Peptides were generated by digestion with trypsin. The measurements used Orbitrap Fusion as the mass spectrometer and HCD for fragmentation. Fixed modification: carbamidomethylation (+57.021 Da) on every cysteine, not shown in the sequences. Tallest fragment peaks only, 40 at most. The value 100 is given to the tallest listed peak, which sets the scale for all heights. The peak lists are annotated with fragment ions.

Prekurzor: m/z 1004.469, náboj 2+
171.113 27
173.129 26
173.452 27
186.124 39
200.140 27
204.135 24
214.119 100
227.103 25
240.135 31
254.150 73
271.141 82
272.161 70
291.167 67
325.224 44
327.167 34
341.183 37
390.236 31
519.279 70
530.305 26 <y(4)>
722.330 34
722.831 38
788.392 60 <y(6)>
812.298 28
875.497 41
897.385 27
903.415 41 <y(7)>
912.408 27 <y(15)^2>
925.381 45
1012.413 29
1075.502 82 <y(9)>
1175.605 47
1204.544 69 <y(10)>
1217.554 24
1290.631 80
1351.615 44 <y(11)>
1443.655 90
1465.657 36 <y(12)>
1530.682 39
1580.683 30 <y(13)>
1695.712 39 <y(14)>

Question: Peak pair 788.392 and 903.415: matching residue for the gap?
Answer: The spacing of 115.023 matches aspartate (D), whose residue mass is 115.027.

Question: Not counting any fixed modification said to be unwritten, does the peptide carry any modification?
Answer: Yes - deamidation on N5.

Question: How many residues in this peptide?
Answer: Peptide length = 17 residues.

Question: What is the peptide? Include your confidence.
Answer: IAKDN[Deamidated]NFEATDEELNQR (confidence 90%); or IAKDNN[Deamidated]FEATDEELNQR (confidence 5%)
The peaks do not settle the modification site.

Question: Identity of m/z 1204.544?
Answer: The peak at m/z 1204.544 is y(10): the last 10 residues (EATDEELNQR), charge 1+.

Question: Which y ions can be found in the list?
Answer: y4, y6, y7, y9, y10, y11, y12, y13, y14 and y15.